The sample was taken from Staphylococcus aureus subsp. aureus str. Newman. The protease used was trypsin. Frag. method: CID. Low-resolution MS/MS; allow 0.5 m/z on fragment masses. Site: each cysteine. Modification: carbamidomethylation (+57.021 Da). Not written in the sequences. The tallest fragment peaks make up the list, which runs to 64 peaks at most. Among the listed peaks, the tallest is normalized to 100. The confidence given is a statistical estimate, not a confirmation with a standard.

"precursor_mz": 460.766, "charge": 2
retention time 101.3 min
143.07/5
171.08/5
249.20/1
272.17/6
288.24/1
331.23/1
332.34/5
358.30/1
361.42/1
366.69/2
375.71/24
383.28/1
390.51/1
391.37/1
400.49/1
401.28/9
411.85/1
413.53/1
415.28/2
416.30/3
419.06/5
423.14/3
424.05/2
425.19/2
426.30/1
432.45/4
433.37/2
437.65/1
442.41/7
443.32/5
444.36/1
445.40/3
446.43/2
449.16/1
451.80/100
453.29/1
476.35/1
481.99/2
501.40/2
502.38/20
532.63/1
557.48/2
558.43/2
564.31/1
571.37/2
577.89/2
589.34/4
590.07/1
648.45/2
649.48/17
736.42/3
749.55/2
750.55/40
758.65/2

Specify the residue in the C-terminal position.
Residue: arginine (R).

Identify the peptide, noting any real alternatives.
GITFGLFR(+10) (near certain, 99%)

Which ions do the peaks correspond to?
[(332.34, "y2"), (445.40, "y3"), (502.38, "y4"), (649.48, "y5"), (750.55, "y6"), (375.71, "y6(2+)"), (432.45, "y7(2+)"), (171.08, "b2"), (272.17, "b3"), (589.34, "b6"), (736.42, "b7"), (401.28, "b4-H2O"), (571.37, "b6-H2O"), (143.07, "a2"), (451.80, "prec-H2O(2+)")]

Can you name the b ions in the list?
b2, b3, b6 and b7.

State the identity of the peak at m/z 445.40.
The identity of the m/z 445.40 peak is y3: the last 3 residues (LFR), charge 1+.